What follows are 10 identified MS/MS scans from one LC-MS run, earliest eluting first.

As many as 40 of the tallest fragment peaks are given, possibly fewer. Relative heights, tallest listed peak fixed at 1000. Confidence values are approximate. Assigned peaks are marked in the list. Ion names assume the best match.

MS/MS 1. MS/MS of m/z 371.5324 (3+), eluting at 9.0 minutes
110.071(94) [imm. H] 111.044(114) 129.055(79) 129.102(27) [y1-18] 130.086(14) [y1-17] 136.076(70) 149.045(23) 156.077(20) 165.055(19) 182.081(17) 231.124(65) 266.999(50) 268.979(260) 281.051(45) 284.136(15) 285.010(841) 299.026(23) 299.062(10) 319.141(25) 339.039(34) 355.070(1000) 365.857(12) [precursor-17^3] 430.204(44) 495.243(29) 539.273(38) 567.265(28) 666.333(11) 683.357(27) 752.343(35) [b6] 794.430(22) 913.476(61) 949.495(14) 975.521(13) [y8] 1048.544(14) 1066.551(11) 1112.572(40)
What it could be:
  HSQENRITK (90%)
Formula: C45H77N17O16
Theoretical neutral mass: 1111.5734 Da
Mass error: +1.8 ppm
Share of listed intensity explained: 6%
Bonds covered: 2 of 8
Protein: Protein TANC1 (TANC1, Q9C0D5)
Residues: 1813-1821
Organism: Homo sapiens
Precursor neutral mass: 1111.575 Da

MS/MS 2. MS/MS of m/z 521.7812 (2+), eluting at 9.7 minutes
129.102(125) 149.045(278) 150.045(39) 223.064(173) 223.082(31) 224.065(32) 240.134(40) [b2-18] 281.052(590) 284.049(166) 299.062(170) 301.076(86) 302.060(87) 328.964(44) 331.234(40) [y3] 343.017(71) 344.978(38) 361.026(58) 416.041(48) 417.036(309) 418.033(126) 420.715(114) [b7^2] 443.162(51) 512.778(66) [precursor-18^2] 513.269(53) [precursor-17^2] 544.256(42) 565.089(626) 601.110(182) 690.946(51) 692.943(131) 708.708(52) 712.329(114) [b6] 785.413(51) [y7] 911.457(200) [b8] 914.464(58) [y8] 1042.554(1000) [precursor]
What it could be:
  KETESHKAL (90%)
Formula: C44H75N13O16
Theoretical neutral mass: 1041.5455 Da
Mass error: +2.3 ppm
Share of listed intensity explained: 32%
Bonds covered: 5 of 8
Precursor neutral mass: 1041.548 Da

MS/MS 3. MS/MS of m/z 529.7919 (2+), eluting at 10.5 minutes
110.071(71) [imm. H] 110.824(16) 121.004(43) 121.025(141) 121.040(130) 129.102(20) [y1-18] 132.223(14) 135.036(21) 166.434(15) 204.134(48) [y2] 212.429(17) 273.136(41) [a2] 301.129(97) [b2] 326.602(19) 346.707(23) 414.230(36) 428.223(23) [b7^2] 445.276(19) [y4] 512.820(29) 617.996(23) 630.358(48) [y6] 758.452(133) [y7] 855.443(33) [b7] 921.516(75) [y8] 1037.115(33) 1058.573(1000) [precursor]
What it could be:
  HYKGQQIGK (99%)
Formula: C47H75N15O13
Theoretical neutral mass: 1057.5669 Da
Mass error: +2.2 ppm
Share of listed intensity explained: 74%
Bonds covered: 5 of 8
Precursor neutral mass: 1057.569 Da

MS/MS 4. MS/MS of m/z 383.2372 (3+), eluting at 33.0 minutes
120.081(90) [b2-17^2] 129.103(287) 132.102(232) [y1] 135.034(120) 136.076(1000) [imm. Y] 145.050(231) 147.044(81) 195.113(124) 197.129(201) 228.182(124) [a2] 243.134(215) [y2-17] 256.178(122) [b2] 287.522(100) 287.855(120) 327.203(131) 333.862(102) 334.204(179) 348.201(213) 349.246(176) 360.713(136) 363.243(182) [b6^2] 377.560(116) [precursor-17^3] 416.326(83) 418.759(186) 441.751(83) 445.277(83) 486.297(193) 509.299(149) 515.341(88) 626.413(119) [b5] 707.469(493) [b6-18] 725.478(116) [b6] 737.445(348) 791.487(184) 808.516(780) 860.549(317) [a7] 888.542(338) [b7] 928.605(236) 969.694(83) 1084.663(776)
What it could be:
  RVKNKVYQL (99%)
Formula: C52H90N16O13
Theoretical neutral mass: 1146.6873 Da
Mass error: +2.1 ppm
Share of listed intensity explained: 39%
Bonds covered: 5 of 8
Protein: Pleckstrin homology domain-containing family G member 3 (PLEKHG3, A1L390)
Residues: 921-929
Organism: Homo sapiens
Precursor neutral mass: 1146.690 Da

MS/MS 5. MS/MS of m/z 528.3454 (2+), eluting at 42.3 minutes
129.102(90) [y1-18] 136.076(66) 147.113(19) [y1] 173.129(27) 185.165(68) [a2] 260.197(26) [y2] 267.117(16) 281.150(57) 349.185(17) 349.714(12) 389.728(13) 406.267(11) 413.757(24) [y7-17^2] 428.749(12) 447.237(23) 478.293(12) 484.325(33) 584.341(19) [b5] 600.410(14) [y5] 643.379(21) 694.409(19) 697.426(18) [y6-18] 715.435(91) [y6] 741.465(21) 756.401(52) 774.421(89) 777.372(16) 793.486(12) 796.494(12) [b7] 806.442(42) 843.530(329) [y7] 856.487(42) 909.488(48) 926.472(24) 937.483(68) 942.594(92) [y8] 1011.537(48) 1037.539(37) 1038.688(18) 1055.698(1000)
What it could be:
  LVKDQVILK (99%)
Formula: C49H90N12O13
Theoretical neutral mass: 1054.6750 Da
Mass error: +1.2 ppm
Share of listed intensity explained: 30%
Bonds covered: 7 of 8
Protein: Dihydroxyacetone phosphate acyltransferase (GNPAT, O15228)
Residues: 448-456
Organism: Homo sapiens
Precursor neutral mass: 1054.676 Da

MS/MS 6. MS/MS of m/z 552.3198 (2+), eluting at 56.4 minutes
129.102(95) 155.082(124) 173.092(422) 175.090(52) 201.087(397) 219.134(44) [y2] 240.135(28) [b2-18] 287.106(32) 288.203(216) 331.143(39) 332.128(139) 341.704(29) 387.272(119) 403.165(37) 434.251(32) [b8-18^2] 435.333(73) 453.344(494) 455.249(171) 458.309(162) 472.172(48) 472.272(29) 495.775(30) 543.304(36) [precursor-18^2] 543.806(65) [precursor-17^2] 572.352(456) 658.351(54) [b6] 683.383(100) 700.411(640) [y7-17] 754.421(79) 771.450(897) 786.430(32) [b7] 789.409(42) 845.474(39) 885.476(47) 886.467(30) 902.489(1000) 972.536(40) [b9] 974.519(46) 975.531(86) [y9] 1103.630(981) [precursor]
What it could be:
  KEETGLKVSL (90%)
Formula: C48H86N12O17
Theoretical neutral mass: 1102.6234 Da
Mass error: +1.5 ppm
Share of listed intensity explained: 27%
Bonds covered: 5 of 9
Protein: PR domain zinc finger protein 1 (PRDM1, O75626)
Residues: 767-776
Organism: Homo sapiens
Precursor neutral mass: 1102.625 Da
Probably mixed in: AEMAQNAVRL, 2+, precursor 551.79. Ions: b2 201.087, y2 288.203, b3 332.128, y3 387.272, b4 403.165, y4 458.309, y5 572.352, y7 771.450, y8 902.489

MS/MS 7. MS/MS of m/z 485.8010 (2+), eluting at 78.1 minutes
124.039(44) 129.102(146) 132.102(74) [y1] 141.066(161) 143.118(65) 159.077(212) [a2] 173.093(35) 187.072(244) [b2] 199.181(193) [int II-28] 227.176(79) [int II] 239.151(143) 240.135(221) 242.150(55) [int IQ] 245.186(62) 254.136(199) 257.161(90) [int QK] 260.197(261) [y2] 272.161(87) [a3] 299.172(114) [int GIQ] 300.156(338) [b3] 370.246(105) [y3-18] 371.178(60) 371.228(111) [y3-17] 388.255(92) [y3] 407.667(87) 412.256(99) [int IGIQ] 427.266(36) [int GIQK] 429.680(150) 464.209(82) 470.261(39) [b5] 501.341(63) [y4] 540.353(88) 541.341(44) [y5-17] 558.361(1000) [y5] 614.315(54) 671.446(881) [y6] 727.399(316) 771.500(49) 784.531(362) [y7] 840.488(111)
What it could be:
  GEIIGIQKL (99%)
Formula: C44H79N11O13
Theoretical neutral mass: 969.5859 Da
Mass error: +1.6 ppm
Share of listed intensity explained: 69%
Bonds covered: 7 of 8
Protein: Transmembrane protein 45B (TMEM45B, Q96B21)
Residues: 250-258
Organism: Homo sapiens
Precursor neutral mass: 969.587 Da

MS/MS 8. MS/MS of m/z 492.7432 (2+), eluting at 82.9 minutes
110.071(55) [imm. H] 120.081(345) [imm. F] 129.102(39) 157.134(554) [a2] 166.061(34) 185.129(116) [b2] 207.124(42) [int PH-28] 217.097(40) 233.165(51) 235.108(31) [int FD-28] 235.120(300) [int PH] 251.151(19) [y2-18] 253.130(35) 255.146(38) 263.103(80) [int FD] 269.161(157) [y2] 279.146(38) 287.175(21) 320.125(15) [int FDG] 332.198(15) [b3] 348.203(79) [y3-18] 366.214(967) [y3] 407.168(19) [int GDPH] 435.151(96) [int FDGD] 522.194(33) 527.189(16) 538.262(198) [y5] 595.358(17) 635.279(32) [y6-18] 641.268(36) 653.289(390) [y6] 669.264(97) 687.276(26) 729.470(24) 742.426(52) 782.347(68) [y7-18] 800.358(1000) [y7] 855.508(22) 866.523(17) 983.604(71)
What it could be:
  ALFDGDPHL (99%)
Formula: C45H65N11O14
Theoretical neutral mass: 983.4712 Da
Mass error: +0.6 ppm
Share of listed intensity explained: 87%
Bonds covered: 5 of 8
Protein: Protein prune homolog 2 (PRUNE2, Q8WUY3)
Residues: 2265-2273
Organism: Homo sapiens
Precursor neutral mass: 983.472 Da
Probably mixed in: KLFAGLVHV, 2+, precursor 492.31. Ions: y2 255.146, y6 595.358, b7 729.470, y7 742.426, y8 855.508, b8 866.523

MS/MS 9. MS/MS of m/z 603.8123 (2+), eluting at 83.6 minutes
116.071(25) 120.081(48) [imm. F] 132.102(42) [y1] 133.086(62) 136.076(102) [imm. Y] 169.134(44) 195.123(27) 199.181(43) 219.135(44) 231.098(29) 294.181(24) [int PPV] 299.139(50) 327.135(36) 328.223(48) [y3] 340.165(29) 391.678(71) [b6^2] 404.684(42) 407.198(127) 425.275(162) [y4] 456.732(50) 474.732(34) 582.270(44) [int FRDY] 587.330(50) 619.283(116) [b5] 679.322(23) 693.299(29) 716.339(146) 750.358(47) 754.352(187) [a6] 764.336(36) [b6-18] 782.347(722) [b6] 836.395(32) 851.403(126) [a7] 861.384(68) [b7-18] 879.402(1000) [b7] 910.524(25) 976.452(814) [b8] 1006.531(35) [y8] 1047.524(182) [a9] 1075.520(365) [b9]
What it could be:
  AEFRDYPPVL (99%)
Formula: C57H83N13O16
Theoretical neutral mass: 1205.6081 Da
Mass error: +1.6 ppm
Share of listed intensity explained: 81%
Bonds covered: 6 of 9
Protein: Transcription elongation factor SPT6 (SUPT6H, Q7KZ85)
Residues: 901-910
Organism: Homo sapiens
Precursor neutral mass: 1205.610 Da

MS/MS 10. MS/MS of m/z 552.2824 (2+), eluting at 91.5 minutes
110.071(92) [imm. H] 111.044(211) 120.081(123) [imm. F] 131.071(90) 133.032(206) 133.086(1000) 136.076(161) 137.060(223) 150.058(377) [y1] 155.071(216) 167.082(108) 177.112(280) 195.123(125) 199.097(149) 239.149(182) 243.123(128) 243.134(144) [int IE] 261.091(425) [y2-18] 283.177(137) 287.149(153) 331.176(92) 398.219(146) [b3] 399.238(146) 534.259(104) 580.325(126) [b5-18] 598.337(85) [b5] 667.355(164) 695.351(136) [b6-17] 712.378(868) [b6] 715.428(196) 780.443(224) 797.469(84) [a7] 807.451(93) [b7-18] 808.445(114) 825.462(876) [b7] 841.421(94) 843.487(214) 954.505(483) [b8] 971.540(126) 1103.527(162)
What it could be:
  FLHSLNIEM (99%)
Formula: C50H78N12O14S
Theoretical neutral mass: 1102.5481 Da
Mass error: +1.9 ppm
Share of listed intensity explained: 45%
Bonds covered: 5 of 8
Protein: Histone lysine demethylase PHF8 (PHF8, Q9UPP1)
Residues: 370-378
Organism: Homo sapiens
Precursor neutral mass: 1102.550 Da

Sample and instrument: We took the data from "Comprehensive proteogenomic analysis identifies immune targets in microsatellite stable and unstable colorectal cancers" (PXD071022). The sample comes from Homo sapiens. Conditions of this sample: material: primary tumor tissue (colon); clinical group: colorectal adenocarcinoma; extract: HLA class I peptides (W6/32 immunoprecipitation). Measurement was carried out with no protease digestion. Run on Orbitrap Ascend.